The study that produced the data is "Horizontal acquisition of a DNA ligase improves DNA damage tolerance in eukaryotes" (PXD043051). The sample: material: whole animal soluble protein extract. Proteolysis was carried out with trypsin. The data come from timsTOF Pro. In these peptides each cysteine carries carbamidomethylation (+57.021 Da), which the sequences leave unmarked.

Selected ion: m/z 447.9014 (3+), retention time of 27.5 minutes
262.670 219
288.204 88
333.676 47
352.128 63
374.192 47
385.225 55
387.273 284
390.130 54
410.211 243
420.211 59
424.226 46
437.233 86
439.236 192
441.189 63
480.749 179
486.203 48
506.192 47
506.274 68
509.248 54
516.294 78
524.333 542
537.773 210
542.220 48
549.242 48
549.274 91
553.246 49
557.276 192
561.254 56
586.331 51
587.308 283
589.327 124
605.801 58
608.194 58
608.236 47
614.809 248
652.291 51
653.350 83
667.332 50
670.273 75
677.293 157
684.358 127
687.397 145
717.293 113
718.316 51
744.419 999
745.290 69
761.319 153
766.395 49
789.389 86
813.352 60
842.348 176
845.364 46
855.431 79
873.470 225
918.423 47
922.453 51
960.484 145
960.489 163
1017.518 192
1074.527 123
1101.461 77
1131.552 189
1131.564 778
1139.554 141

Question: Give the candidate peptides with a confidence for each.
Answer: IPGGGSEGYHVLR
How sure: 0.99
Could also be: n/a

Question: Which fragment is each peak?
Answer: 262.670 (y4 2+) | 288.204 (y2) | 387.273 (y3) | 410.211 (y12 3+) | 437.233 (y7 2+) | 480.749 (y8 2+) | 524.333 (y4) | 537.773 (y10 2+) | 557.276 (y11-H2O 2+) | 605.801 (y12-H2O 2+) | 614.809 (y12 2+) | 687.397 (y5) | 744.419 (y6) | 873.470 (y7) | 960.489 (y8) | 1017.518 (y9) | 1074.527 (y10) | 1131.552 (y11)